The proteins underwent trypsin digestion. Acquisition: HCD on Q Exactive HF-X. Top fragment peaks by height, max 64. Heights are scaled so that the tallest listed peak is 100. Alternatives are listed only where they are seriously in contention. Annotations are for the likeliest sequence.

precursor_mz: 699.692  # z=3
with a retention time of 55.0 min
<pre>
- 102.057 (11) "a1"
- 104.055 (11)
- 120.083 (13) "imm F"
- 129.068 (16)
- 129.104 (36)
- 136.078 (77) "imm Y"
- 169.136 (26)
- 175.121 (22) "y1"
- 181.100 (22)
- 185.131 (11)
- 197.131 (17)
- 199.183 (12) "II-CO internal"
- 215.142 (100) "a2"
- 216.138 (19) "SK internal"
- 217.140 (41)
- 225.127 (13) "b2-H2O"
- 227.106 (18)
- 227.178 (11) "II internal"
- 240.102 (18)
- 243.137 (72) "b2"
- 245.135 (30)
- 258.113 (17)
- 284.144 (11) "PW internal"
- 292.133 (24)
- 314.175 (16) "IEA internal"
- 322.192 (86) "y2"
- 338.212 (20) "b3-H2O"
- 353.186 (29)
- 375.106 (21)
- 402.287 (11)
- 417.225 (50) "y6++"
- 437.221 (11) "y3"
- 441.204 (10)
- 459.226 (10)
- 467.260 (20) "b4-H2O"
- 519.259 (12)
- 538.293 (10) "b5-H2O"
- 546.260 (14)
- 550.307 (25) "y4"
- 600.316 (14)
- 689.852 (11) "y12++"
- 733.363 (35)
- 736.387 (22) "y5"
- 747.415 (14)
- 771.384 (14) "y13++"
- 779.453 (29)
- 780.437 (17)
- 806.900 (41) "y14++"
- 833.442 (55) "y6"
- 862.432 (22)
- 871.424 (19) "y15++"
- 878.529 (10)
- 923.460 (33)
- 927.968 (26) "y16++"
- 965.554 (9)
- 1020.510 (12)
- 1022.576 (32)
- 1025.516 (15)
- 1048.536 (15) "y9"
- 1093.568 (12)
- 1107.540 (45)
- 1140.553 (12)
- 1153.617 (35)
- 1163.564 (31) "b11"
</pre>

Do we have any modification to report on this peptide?
Yes, modified as follows: deamidation on N9.

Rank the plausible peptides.
EIIEAYSKN(deam)GGTPWLDFR
Estimated probability: 0.99

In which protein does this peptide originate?
Peptidyl-prolyl cis-trans isomerase (CKN69_05290, A0A2R8A264, Carnobacterium divergens), residues 139 to 156.

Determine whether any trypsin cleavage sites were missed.
Cleavage did not occur after K8; the total is 1.

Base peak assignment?
The peak at m/z 215.142 is a2: the first 2 residues (EI), charge 1+, minus CO.